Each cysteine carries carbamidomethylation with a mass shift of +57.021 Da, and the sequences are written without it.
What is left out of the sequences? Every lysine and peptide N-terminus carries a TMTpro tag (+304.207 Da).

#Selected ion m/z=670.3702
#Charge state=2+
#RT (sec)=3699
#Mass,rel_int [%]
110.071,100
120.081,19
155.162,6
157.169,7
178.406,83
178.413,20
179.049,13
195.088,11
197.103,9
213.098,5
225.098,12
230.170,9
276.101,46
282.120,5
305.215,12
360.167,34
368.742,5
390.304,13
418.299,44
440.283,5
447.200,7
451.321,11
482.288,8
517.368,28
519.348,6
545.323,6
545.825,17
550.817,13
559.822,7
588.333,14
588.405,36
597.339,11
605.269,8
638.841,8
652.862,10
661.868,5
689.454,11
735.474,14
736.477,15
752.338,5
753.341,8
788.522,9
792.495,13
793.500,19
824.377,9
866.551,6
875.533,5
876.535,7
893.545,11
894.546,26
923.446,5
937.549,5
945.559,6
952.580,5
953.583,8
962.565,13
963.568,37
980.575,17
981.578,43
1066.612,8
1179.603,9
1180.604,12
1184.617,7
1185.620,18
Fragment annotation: {"110.071": "imm. H", "120.081": "imm. F", "282.120": "int(SHG)", "305.215": "cleaved tag", "360.167": "y3", "390.304": "a1", "418.299": "b1", "447.200": "y4", "517.368": "b2", "588.405": "b3", "605.269": "y6", "735.474": "b4", "752.338": "y7", "792.495": "b5", "875.533": "b6-H2O", "893.545": "b6", "952.580": "a7", "962.565": "b7-H2O", "980.575": "b7"}
Leading candidate: LVAFGTSHGF
Estimated probability: 99%
Calculated monoisotopic mass: 1338.7257 Da; Precursor mass error: +0.1 ppm; Share of listed intensity explained: 39%; Bond coverage: 7 of 9; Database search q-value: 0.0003; Order not fixed by the main ion series: H8-F10

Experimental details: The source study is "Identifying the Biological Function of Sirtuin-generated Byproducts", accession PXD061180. The sample under study is from Homo sapiens. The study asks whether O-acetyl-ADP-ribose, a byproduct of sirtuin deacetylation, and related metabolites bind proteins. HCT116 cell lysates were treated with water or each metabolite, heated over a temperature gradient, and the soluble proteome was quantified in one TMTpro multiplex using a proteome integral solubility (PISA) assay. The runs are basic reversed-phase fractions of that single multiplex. Conditions of this sample: strain: HCT116; material: cell lysate; extract: soluble fraction after 48-58 °C heat gradient; multiplexed treatments: water control, O-acetyl-ADP-ribose, ADP-ribose, nicotinamide, NAD, AMP (1 mM each). Enzyme used for proteolysis: trypsin. The spectra come from Orbitrap Fusion Lumos, and fragmentation was by HCD.